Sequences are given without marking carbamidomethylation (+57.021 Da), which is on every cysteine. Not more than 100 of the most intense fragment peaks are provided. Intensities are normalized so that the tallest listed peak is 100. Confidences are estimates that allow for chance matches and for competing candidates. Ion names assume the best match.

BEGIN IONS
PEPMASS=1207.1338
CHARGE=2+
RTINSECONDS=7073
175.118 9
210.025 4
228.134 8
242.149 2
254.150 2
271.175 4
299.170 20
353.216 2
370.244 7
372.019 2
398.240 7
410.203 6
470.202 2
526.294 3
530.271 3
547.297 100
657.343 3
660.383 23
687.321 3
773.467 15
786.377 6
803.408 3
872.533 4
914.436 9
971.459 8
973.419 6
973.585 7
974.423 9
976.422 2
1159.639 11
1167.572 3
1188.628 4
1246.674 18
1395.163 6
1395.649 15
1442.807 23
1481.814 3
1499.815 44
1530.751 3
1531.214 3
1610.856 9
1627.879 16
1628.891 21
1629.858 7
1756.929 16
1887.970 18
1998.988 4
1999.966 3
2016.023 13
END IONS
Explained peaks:
y1: 175.118
b3: 228.134
int. AAV: 242.149
int. GPV: 254.150
a4: 271.175
b4: 299.170
a5: 370.244
b5: 398.240
b6: 526.294
y4-NH3: 530.271
y4: 547.297
b7: 657.343
y5: 660.383
y6: 773.467
b8: 786.377
y7: 872.533
b9: 914.436
b10: 971.459
y8: 973.585
y10: 1159.639
b12: 1167.572
y11: 1246.674
y13: 1442.807
y14-H2O: 1481.814
y14: 1499.815
y15-NH3: 1610.856
y15: 1627.879
y15 isotope: 1628.891
y16: 1756.929
y17: 1887.970
y18-NH3: 1998.988
y18: 2016.023
Leading candidate: VGAAVQMEQGPVSGETVLLPFQR (0.99)
Mods: none | Molecular formula: C106H173N29O33S | Backbone bonds with an ion: 16 of 22 | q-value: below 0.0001 | Protein: Probable non-ribosomal peptide synthetase (PA2402, Q9I179) | Protein positions: 3610-3632 | Residues whose order the peaks leave open: V1-A3, P11-V12, G14-E15, P20-Q22

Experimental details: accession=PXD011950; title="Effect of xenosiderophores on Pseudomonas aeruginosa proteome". The sample originates from Pseudomonas aeruginosa PAO1. Recorded for this sample: strain: PAO1; material: cell lysate; medium: iron-starvation medium. Proteolysis was carried out with trypsin. Data were collected on Q Exactive.